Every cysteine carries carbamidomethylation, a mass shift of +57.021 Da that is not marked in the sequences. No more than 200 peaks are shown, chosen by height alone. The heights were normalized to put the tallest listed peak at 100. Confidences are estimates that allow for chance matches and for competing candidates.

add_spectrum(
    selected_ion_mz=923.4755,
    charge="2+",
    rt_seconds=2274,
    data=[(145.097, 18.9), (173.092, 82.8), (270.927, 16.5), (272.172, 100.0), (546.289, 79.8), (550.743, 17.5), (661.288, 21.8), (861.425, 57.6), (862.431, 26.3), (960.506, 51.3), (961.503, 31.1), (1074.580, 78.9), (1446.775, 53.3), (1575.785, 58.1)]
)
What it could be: {"TAVEGSDILVVTDHHPR": 0.90}
Mods: none
Formula: C79H128N24O27
Precursor error: -0.9 ppm
Intensity explained: 52%
Bond coverage: 4 of 16
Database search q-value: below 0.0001
Order taken from the database: T1-A2, V3-L9, V10-D13, P16-R17
Fragment matches: 145.097 (a2) | 173.092 (b2) | 272.172 (y2) | 546.289 (y4) | 960.506 (y8) | 961.503 (y8 13C)

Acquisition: The sample was taken from Microbacterium sp. Experimental condition: strain: HG3. Protein cleavage by trypsin. Which instrument? Q Exactive HF.